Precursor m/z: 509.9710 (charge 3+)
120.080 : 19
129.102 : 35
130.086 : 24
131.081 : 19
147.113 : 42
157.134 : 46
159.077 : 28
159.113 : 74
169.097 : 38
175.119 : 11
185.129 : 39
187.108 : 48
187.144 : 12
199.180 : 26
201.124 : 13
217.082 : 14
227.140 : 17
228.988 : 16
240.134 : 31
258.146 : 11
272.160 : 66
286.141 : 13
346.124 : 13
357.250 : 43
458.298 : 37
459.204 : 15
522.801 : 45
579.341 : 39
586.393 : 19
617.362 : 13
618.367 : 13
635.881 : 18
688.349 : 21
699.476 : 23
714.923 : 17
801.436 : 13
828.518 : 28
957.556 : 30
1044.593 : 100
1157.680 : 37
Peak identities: y1-H2O (129.102), y1-NH3 (130.086), int. SA-CO (131.081), y1 (147.113), int. AL-CO (157.134), int. SA (159.077), a2 (159.113), b2-H2O (169.097), int. AL (185.129), b2 (187.108), int. LS (201.124), int. SE (217.082), b3-H2O (240.134), b3 (258.146), int. SAL (272.160), int. SEE (346.124), y3 (357.250), y4 (458.298), y9++ (522.801), y10++ (579.341), y5 (586.393), y11++ (635.881), y6 (699.476), y13++ (714.923), y7 (828.518), y8 (957.556), y9 (1044.593), y10 (1157.680)
Likeliest peptide: VSALLSEELKTPIK
Estimated probability: 99%
Other contenders: none in contention
PTMs: none
Molecular formula: C69H122N16O22
Calculated monoisotopic mass: 1526.8920 Da
Explained intensity: 84%
Cleavages seen: 12 of 13
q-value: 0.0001

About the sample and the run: The sample: organism: Metallosphaera javensis; material: whole cells; treatment: none (host monoculture). Digestion of the proteins employed trypsin. Run on Orbitrap Exploris 480, fragmented with HCD.